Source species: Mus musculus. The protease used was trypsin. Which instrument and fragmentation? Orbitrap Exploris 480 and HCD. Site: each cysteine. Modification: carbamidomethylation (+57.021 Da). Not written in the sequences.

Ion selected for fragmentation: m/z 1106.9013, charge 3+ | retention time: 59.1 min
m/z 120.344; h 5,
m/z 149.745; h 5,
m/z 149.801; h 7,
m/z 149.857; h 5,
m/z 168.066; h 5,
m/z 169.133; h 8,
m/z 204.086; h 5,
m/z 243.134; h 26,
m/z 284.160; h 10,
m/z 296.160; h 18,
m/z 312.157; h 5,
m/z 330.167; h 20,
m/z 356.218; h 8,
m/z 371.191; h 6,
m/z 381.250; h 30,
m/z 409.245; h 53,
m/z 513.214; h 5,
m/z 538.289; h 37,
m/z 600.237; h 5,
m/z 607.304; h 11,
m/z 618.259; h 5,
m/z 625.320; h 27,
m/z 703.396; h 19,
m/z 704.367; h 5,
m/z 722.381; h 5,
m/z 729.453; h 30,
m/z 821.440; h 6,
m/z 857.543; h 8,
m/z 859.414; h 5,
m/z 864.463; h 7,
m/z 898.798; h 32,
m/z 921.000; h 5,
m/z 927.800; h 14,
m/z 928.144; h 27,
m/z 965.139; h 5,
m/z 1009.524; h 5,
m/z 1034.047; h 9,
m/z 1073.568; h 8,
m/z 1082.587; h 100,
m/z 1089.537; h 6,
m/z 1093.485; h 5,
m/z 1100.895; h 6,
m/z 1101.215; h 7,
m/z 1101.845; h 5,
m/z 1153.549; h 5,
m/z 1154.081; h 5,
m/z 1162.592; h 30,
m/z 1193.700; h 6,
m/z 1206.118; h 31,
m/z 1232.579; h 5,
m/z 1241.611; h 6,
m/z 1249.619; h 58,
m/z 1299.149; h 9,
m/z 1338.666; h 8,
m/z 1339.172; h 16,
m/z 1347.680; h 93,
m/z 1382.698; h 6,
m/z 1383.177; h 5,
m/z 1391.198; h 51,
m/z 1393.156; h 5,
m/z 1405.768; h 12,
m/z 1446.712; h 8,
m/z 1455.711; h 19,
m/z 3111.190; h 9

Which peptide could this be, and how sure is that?
#1 (pyro)-QAILESPVSSCPPELANHPDAQHKPGTILTK (very high, 99%)

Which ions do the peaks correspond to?
243.134 [internal LE], 284.160 [internal SPV], 296.160 [b3], 312.157 [internal LES-H2O], 330.167 [internal LES], 356.218 [y7-H2O++], 371.191 [internal SPVS], 381.250 [a4], 409.245 [b4], 538.289 [b5], 607.304 [b6-H2O], 625.320 [b6], 703.396 [y13++], 704.367 [b7-H2O], 722.381 [b7], 729.453 [y7], 821.440 [b8], 857.543 [y8], 864.463 [y16++], 921.000 [y17++], 1034.047 [y19++], 1073.568 [y20-H2O++], 1082.587 [y20++], 1100.895 [prec-H2O+++], 1101.215 [prec-NH3+++], 1154.081 [y21-NH3++], 1162.592 [y21++], 1193.700 [y11], 1206.118 [y22++], 1249.619 [y23++], 1299.149 [y24++], 1338.666 [y25-H2O++], 1339.172 [y25-NH3++], 1347.680 [y25++], 1382.698 [y26-NH3++], 1391.198 [y26++], 1405.768 [y13], 1446.712 [y27-H2O++], 1455.711 [y27++]

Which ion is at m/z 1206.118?
You are looking at y22++ at m/z 1206.118, which corresponds to the last 22 residues (SCPPELANHPDAQHKPGTILTK), charge 2+.

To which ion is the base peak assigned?
That's y20++ at m/z 1082.587, in other words the last 20 residues (PPELANHPDAQHKPGTILTK), charge 2+.

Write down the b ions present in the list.
b3, b4, b5, b6, b7 and b8.

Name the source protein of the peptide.
Probable ATP-dependent RNA helicase DDX23 (Ddx23, D3Z0M9), residues 780 to 810.